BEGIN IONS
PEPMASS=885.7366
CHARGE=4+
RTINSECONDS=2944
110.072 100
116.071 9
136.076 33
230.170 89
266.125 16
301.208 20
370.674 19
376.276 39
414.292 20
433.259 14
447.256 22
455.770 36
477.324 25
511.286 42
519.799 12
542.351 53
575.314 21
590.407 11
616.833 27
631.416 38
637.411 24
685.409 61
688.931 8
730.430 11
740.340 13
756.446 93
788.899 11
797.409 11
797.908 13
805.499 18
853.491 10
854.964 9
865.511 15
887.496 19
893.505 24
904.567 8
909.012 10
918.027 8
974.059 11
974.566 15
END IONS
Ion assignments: 110.072: Imm-H; 230.170: tag ion; 266.125: int. HQ; 301.208: b1; 376.276: y1; 414.292: b2; 447.256: b6^2; 477.324: y2; 511.286: b7^2; 542.351: b3; 575.314: b8^2; 590.407: y3; 616.833: b9-H2O^2; 631.416: y7^2; 685.409: b4; 688.931: y8^2; 756.446: b5; 788.899: b12-NH3^2; 797.409: b12^2; 797.908: b12^2 M+1; 805.499: y5; 853.491: y11^2; 865.511: a6; 893.505: b6; 904.567: y6; 909.012: y12-NH3^2; 974.059: y13^2; 974.566: y13^2 M+1
Match: [+229.1629]-ALQE[+14.0157]AHQQTLDDLQAEEDK[+229.1629]VNTLTK[+229.1629] [strong]
Mods: a TMT 6/10/11-plex tag on the N-terminus, methylation on E4, a TMT 6/10/11-plex tag on K19 and a TMT 6/10/11-plex tag on K25; Chemical formula: C144[13C]12H258N37[15N]3O52; Monoisotopic mass: 3538.9087 Da; Precursor mass error: +2.4 ppm; Cleavages seen: 17 of 24; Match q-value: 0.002; Neutral mass: 3538.917 Da; Residues the ladder does not order: T9-D12, L13-Q14, A15-E17, N21-T22

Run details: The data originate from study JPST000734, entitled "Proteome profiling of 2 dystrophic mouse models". Organism of origin: Mus musculus. The proteins were cleaved with trypsin. MS instrument: Q Exactive | fragmentation: HCD.